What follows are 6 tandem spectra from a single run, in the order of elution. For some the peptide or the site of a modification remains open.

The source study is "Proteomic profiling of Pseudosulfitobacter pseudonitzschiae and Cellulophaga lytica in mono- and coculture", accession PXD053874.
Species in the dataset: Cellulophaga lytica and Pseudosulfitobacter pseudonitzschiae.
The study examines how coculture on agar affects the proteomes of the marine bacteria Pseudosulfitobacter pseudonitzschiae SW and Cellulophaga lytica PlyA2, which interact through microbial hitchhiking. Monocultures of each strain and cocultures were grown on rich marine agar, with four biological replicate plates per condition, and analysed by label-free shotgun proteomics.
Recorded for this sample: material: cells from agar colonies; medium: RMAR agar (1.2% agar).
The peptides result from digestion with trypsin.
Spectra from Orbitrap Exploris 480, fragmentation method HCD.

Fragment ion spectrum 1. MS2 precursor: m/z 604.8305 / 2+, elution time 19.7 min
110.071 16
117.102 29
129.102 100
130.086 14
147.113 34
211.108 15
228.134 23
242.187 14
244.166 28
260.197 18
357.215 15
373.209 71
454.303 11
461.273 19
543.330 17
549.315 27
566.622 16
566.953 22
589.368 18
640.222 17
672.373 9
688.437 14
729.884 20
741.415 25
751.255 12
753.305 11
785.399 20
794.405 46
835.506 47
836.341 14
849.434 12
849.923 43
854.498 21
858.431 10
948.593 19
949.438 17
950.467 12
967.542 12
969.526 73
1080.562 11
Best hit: KGDTYN(deam)GVLLK
Certainty: 0.65
Peak labels:
110.071 16 n/a
117.102 29 n/a
129.102 100 y1-18
130.086 14 y1-17
147.113 34 y1
211.108 15 n/a
228.134 23 n/a
242.187 14 y2-18
244.166 28 n/a
260.197 18 y2
357.215 15 n/a
373.209 71 n/a
454.303 11 n/a
461.273 19 n/a
543.330 17 n/a
549.315 27 n/a
566.622 16 n/a
566.953 22 n/a
589.368 18 n/a
640.222 17 n/a
672.373 9 n/a
688.437 14 n/a
729.884 20 n/a
741.415 25 n/a
751.255 12 n/a
753.305 11 n/a
785.399 20 n/a
794.405 46 n/a
835.506 47 n/a
836.341 14 n/a
849.434 12 n/a
849.923 43 n/a
854.498 21 n/a
858.431 10 n/a
948.593 19 n/a
949.438 17 n/a
950.467 12 n/a
967.542 12 n/a
969.526 73 n/a
1080.562 11 y10

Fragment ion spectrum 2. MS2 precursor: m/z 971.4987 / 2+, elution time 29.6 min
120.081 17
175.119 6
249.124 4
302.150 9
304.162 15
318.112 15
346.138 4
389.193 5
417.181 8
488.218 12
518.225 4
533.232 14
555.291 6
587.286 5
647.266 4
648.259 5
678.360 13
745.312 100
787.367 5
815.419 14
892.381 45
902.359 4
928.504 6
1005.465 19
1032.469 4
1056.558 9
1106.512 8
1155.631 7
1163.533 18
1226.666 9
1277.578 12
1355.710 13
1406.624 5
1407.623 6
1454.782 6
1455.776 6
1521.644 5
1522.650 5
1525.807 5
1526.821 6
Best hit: AMDVAVEAVQIHGGNGFVK
Certainty: 0.99
Peak labels:
120.081 17 Imm-F
175.119 6 n/a
249.124 4 n/a
302.150 9 n/a
304.162 15 n/a
318.112 15 b3
346.138 4 n/a
389.193 5 n/a
417.181 8 b4
488.218 12 b5
518.225 4 n/a
533.232 14 n/a
555.291 6 n/a
587.286 5 b6
647.266 4 n/a
648.259 5 n/a
678.360 13 y7
745.312 100 n/a
787.367 5 b8
815.419 14 y8
892.381 45 n/a
902.359 4 n/a
928.504 6 y9
1005.465 19 n/a
1032.469 4 n/a
1056.558 9 y10
1106.512 8 n/a
1155.631 7 y11
1163.533 18 n/a
1226.666 9 y12
1277.578 12 n/a
1355.710 13 y13
1406.624 5 n/a
1407.623 6 n/a
1454.782 6 y14
1455.776 6 y14 isotope
1521.644 5 n/a
1522.650 5 n/a
1525.807 5 y15
1526.821 6 y15 isotope

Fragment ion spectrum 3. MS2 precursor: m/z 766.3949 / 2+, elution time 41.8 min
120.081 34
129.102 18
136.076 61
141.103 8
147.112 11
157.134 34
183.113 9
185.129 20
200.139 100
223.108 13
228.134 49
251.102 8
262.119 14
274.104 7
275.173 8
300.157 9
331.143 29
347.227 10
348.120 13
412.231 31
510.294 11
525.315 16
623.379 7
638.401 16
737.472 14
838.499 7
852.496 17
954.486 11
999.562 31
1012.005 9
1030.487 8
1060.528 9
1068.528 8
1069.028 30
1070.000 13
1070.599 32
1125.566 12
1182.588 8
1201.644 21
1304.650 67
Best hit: NICMAFDVLLHQK
Certainty: 0.90
Peak labels:
120.081 34 Imm-F
129.102 18 y1-18
136.076 61 n/a
141.103 8 n/a
147.112 11 y1
157.134 34 n/a
183.113 9 n/a
185.129 20 n/a
200.139 100 a2
223.108 13 n/a
228.134 49 b2
251.102 8 n/a
262.119 14 n/a
274.104 7 n/a
275.173 8 y2
300.157 9 n/a
331.143 29 b3
347.227 10 n/a
348.120 13 n/a
412.231 31 y3
510.294 11 n/a
525.315 16 y4
623.379 7 n/a
638.401 16 y5
737.472 14 y6
838.499 7 n/a
852.496 17 y7
954.486 11 n/a
999.562 31 y8
1012.005 9 n/a
1030.487 8 n/a
1060.528 9 n/a
1068.528 8 n/a
1069.028 30 n/a
1070.000 13 n/a
1070.599 32 y9
1125.566 12 n/a
1182.588 8 n/a
1201.644 21 y10
1304.650 67 y11

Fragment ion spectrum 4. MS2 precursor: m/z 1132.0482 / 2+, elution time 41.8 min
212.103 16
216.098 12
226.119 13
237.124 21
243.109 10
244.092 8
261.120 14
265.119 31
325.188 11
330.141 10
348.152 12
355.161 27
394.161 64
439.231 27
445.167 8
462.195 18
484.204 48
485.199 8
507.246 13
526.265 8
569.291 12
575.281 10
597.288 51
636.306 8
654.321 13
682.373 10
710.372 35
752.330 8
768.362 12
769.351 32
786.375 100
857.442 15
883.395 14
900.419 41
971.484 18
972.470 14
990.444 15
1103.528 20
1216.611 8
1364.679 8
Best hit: TYEIPQEEILFNPNINSQN
Certainty: 0.99
Peak labels:
212.103 16 internal NP
216.098 12 internal SQ
226.119 13 internal PQ
237.124 21 a2
243.109 10 y2-18
244.092 8 y2-17
261.120 14 y2
265.119 31 b2
325.188 11 internal PNI
330.141 10 y3-18
348.152 12 y3
355.161 27 internal PQE
394.161 64 b3
439.231 27 internal NPNI
445.167 8 y4-17
462.195 18 y4
484.204 48 internal PQEE
485.199 8 n/a
507.246 13 b4
526.265 8 internal PNINS
569.291 12 n/a
575.281 10 y5
597.288 51 internal PQEEI
636.306 8 n/a
654.321 13 internal PNINSQ
682.373 10 n/a
710.372 35 internal PQEEIL
752.330 8 n/a
768.362 12 y7-18
769.351 32 y7-17
786.375 100 y7
857.442 15 n/a
883.395 14 y8-17
900.419 41 y8
971.484 18 n/a
972.470 14 n/a
990.444 15 b8
1103.528 20 b9
1216.611 8 b10
1364.679 8 n/a

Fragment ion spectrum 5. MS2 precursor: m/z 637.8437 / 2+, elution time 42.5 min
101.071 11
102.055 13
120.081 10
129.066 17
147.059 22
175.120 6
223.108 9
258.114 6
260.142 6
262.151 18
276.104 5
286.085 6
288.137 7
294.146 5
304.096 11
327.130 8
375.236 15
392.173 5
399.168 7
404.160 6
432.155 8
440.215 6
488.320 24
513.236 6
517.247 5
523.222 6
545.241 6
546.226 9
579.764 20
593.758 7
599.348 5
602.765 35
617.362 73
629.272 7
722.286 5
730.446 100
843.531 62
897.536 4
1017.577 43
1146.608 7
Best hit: GAEC[+71.0371]LIELLSR
Certainty: 0.90
Peak labels:
101.071 11 a2
102.055 13 Imm-E
120.081 10 n/a
129.066 17 b2
147.059 22 n/a
175.120 6 y1
223.108 9 n/a
258.114 6 n/a
260.142 6 internal C[+71.0371]L-28
262.151 18 y2
276.104 5 internal EC[+71.0371]-28
286.085 6 internal EC[+71.0371]-18
288.137 7 internal C[+71.0371]L
294.146 5 n/a
304.096 11 internal EC[+71.0371]
327.130 8 n/a
375.236 15 y3
392.173 5 n/a
399.168 7 n/a
404.160 6 a4
432.155 8 b4
440.215 6 n/a
488.320 24 y4
513.236 6 n/a
517.247 5 a5
523.222 6 n/a
545.241 6 b5
546.226 9 n/a
579.764 20 n/a
593.758 7 n/a
599.348 5 y5-18
602.765 35 n/a
617.362 73 y5
629.272 7 n/a
722.286 5 n/a
730.446 100 y6
843.531 62 y7
897.536 4 n/a
1017.577 43 y8
1146.608 7 n/a

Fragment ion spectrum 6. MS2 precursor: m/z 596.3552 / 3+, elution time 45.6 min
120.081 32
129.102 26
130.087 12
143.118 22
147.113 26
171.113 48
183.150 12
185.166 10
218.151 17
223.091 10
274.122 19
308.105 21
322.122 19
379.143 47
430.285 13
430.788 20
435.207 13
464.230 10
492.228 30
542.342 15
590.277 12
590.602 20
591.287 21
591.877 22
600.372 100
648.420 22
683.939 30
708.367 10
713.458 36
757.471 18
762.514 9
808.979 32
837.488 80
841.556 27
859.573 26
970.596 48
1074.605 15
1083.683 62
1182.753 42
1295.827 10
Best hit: LGCFAIVLEKIPATLAK
Certainty: 0.90
Peak labels:
120.081 32 Imm-F
129.102 26 y1-18
130.087 12 y1-17
143.118 22 a2
147.113 26 y1
171.113 48 b2
183.150 12 n/a
185.166 10 n/a
218.151 17 y2
223.091 10 n/a
274.122 19 b3
308.105 21 internal GCF
322.122 19 internal CFA
379.143 47 internal GCFA
430.285 13 n/a
430.788 20 n/a
435.207 13 internal CFAI
464.230 10 a5
492.228 30 b5
542.342 15 y10(2+)
590.277 12 n/a
590.602 20 n/a
591.287 21 n/a
591.877 22 y11(2+)
600.372 100 y6
648.420 22 y12(2+)
683.939 30 y13(2+)
708.367 10 n/a
713.458 36 y7
757.471 18 y14(2+)
762.514 9 n/a
808.979 32 y15(2+)
837.488 80 y16(2+)
841.556 27 y8
859.573 26 n/a
970.596 48 y9
1074.605 15 b10
1083.683 62 y10
1182.753 42 y11
1295.827 10 y12